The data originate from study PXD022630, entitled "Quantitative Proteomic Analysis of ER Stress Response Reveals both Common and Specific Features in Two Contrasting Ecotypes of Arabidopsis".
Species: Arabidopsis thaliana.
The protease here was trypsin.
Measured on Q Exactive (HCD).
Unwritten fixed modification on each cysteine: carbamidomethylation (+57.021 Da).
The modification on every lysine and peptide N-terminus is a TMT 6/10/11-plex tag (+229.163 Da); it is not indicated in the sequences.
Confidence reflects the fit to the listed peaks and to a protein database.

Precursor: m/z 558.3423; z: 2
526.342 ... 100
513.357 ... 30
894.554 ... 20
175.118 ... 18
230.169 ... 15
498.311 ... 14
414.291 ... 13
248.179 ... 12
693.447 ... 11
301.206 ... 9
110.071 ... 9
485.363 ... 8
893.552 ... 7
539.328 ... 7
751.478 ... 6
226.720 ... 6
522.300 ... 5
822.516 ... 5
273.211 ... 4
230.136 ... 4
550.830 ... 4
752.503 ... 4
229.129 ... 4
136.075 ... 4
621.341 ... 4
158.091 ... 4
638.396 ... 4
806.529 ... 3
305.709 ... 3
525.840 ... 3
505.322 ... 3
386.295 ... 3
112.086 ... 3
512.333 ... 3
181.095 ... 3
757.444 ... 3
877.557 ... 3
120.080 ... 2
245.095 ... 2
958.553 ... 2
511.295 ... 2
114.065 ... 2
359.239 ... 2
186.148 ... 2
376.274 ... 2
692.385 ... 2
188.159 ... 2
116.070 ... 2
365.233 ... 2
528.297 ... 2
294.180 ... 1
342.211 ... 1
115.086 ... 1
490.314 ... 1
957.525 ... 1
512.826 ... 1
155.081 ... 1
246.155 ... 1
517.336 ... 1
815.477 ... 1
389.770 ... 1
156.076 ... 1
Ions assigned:
ion	m/z
y1+	175.118
y2+	246.155
y3+	359.239
y7+	815.477
b1+	301.206
b2+	414.291
b3+	513.357
b5+	757.444
y1-NH3+	158.091
y2-NH3+	229.129
y3-NH3+	342.211
y5-CH4SO+	539.328
y6-CH4SO+	638.396
y7-CH4SO+	751.478
b5-CH4SO+	693.447
b6-CH4SO+	806.529
b7-CH4SO+	877.557
a1+	273.211
a2+	386.295
a3+	485.363
p-CH4SO++	526.342
Imm-R-NH3	112.086
tag ion	230.169
Assignment: ALVPM[+15.9949]IAR, probability 99%
Molecular formula: C47[13C]4H91N12[15N]O12S; Calculated mass: 1114.6735 Da; Cleavage: one end was not made by the enzyme